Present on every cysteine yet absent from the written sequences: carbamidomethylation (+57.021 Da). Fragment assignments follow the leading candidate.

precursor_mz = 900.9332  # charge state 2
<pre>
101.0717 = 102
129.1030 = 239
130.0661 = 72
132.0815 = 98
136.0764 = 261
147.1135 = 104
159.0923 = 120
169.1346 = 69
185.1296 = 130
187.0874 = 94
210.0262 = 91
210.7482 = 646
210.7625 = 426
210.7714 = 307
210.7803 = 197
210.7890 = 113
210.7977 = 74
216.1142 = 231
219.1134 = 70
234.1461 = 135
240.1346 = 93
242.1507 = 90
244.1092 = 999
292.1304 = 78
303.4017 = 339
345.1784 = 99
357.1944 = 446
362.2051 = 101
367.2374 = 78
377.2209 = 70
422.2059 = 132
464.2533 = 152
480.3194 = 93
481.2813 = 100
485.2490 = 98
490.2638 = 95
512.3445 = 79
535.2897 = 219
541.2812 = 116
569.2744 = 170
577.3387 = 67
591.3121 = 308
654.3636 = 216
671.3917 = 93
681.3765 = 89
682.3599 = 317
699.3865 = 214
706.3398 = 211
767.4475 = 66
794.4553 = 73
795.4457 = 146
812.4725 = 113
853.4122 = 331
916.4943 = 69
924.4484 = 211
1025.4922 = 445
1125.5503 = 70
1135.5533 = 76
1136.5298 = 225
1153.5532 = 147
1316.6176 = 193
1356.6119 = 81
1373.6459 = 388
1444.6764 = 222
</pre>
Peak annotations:
147.1135 y1
234.1461 y2
362.2051 y3
490.2638 y4
591.3121 y5
706.3398 y6
853.4122 y7
924.4484 y8
1025.4922 y9
1153.5532 y10
1316.6176 y11
1373.6459 y12
1444.6764 y13
244.1092 b2
357.1944 b3
485.2490 b5
129.1030 y1-H2O
345.1784 y3-NH3
1135.5533 y10-H2O
1136.5298 y10-NH3
1356.6119 y12-NH3
216.1142 a2
185.1296 internal LA
219.1134 internal AF
242.1507 internal LAG
292.1304 internal YQ
101.0717 imm Q
136.0764 imm Y
159.0923 imm W
Plausible peptides:
  GWLAGYQTAFDTQQSK (0.99)
PTMs: none
Chemical formula: C81H117N21O26
Calculated monoisotopic mass: 1799.8479 Da
Taxon: Drosophila melanogaster

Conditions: Taxon: Drosophila melanogaster. Proteins were proteolysed with trypsin. Fragmentation type: HCD.